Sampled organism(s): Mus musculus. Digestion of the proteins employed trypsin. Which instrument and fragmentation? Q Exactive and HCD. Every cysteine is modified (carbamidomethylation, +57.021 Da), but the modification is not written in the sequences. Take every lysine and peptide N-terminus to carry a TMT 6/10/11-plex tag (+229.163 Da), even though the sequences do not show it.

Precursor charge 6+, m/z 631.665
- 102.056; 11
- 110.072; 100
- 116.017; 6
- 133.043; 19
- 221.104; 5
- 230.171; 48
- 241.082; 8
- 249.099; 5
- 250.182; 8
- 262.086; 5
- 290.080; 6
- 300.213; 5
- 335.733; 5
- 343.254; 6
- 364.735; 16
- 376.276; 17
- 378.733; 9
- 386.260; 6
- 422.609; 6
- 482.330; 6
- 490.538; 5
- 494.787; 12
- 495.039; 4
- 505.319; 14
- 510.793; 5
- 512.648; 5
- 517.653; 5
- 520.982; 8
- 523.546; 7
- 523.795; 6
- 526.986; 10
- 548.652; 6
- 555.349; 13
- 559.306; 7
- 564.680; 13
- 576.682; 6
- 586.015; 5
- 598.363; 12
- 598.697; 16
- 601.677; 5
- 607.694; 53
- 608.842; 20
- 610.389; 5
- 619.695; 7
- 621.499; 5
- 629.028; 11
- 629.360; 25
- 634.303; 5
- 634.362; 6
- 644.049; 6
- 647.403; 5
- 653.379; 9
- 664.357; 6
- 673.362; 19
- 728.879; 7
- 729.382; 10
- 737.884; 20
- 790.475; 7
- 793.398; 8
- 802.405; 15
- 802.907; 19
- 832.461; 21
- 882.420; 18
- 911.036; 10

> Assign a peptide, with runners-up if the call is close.
* LRQEM[+15.9949]PKPTSLEHCEEEVERPTEEK (99%)

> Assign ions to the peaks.
110.07: imm. H, 230.17: intact tag, 629.36: b12+++ 13C, 832.46: y5, 737.88: y10++, 608.84: y8++, 802.91: y11++ 13C, 673.36: y9++, 133.04: imm. C(cam), 882.42: y12++, 376.28: y1, 802.41: y11++, 505.32: y2, 494.79: y6++, 629.03: b12+++, 102.06: imm. E, 729.38: y10-H2O++ 13C, 378.73: b4++, 793.40: y11-H2O++, 250.18: b2++, 728.88: y10-H2O++, 559.31: y7++, 290.08: internal CE, 634.36: y3, 343.25: b1, 482.33: b2-NH3, 664.36: y9-H2O++, 262.09: internal CE-CO, 586.02: b11+++, 610.39: b3-NH3, 634.30: y13+++

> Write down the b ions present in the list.
b1, b2, b4, b11 and b12.

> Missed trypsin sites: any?
Yes, 1; the enzyme did not cut after R2.

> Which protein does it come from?
Cardiomyopathy-associated protein 5 (Cmya5, Q70KF4), residues 2216 to 2240.

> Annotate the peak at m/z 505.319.
The annotation at m/z 505.319 is y2, which stands for the last 2 residues (EK), charge 1+.